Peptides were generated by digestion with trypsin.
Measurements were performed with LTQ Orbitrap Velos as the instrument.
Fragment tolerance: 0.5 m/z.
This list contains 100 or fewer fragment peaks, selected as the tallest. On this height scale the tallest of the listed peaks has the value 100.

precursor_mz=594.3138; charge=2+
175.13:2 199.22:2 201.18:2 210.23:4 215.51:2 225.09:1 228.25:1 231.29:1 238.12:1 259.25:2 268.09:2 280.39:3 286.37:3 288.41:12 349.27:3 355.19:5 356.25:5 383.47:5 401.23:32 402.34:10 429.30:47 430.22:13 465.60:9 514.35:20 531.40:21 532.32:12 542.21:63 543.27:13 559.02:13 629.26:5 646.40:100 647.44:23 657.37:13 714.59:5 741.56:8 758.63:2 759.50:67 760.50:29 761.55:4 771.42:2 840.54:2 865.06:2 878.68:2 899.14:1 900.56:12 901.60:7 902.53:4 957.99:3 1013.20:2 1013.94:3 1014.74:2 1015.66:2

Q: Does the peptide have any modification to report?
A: Yes, it carries cyclisation to pyroglutamate on the N-terminus.

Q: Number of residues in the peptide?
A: The peptide has 10 residues.

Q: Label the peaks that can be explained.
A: 259.25 b_2, 288.41 y_2, 401.23 a_4, 429.30 b_4, 430.22 b_4 13C, 465.60 y_8²⁺, 514.35 y_4-NH3 or a_5, 531.40 y_4, 542.21 b_5, 543.27 b_5 13C, 646.40 y_5, 647.44 y_5 13C, 657.37 b_6, 714.59 b_7, 741.56 y_6-H2O, 759.50 y_6, 760.50 y_6 13C, 900.56 b_8, 901.60 b_8 13C

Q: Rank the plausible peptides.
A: (pyro)-QFGLIDGWLR (0.99)

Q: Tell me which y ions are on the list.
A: y2, y4, y5, y6 and y8.

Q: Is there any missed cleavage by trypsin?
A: The peptide contains none.

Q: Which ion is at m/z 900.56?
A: The peak at m/z 900.56 is the ion b_8, which here means the first 8 residues (QFGLIDGW), charge 1+.